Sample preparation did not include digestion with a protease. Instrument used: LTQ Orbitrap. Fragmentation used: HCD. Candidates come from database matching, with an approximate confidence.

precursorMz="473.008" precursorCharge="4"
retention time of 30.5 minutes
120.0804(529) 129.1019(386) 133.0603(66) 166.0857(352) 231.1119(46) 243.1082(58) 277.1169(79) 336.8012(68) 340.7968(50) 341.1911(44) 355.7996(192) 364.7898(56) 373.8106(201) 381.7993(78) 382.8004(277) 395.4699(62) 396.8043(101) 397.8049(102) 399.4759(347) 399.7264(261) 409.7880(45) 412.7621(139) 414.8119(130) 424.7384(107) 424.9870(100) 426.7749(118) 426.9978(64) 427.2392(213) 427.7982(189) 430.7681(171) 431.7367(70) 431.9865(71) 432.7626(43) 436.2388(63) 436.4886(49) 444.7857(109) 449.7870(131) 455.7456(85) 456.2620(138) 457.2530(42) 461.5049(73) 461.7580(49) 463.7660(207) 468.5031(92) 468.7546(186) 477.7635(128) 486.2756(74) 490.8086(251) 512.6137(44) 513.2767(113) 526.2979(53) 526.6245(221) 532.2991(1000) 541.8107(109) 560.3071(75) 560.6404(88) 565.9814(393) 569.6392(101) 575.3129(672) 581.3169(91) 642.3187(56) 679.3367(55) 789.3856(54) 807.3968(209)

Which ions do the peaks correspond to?
y1 +F = 166.0857 | y5 = 679.3367 | y6 +Q = 807.3968 | b7^2 = 427.2392 | b8^2 +T = 477.7635 | b9^2 +K = 541.8107 | b11^3 +QR = 456.2620 | b13^3 +ID = 532.2991 | b14^3 +E = 575.3129 | y2-H2O = 277.1169 | y6-H2O = 789.3856 | prec-H2O^4 = 468.5031 | prec-NH3^4 = 468.7546 | internal QRID = 513.2767 | immonium F = 120.0804

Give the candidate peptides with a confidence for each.
RQIRQGNTKQRIDEF
Estimated confidence: near certain, 99%

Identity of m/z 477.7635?
The ion observed at m/z 477.7635 is b8^2. It represents the first 8 residues (RQIRQGNT), charge 2+.